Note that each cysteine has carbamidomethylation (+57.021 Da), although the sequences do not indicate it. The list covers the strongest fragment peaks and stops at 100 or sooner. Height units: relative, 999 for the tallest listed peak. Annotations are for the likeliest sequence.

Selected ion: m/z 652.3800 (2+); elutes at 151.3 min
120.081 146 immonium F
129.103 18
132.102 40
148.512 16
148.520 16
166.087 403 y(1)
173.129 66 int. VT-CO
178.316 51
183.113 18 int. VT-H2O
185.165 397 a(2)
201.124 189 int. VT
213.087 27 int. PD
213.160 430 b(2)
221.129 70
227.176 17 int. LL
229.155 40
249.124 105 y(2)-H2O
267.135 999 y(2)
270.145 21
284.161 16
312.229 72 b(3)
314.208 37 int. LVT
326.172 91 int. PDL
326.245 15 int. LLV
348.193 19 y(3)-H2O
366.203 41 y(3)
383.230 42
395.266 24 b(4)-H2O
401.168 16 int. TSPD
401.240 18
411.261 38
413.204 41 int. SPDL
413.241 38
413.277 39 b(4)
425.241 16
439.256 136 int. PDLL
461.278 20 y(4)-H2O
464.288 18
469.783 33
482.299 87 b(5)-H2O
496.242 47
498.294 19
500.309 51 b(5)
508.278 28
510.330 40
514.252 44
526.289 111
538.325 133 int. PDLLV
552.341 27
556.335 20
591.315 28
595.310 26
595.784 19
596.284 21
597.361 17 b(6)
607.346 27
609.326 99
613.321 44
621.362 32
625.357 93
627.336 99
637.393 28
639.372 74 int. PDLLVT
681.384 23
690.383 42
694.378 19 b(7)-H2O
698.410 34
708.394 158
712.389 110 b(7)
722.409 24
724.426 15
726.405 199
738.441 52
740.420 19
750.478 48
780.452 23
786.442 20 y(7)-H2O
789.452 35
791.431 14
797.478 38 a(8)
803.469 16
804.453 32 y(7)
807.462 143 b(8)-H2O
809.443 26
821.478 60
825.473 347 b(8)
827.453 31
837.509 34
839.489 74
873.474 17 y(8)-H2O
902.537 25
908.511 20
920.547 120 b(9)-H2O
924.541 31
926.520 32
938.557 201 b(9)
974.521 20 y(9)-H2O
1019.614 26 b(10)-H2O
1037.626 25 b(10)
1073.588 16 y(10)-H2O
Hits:
  IVVTSPDLLVTF, probability 99%
Matched intensity: 67%; Cleavages seen: 10 of 11; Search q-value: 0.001; Protein: Cubilin (CUBN, O60494); Order taken from the database: I1-V2

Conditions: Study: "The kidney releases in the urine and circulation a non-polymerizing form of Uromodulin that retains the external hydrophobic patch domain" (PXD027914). In terms of species, the sample is from Homo sapiens. Experimental condition: method: Orbitrap Fusion Lumos, chymotrypsin digest, EThcD. Proteins were proteolysed with chymotrypsin. For these spectra the fragmentation method was HCD.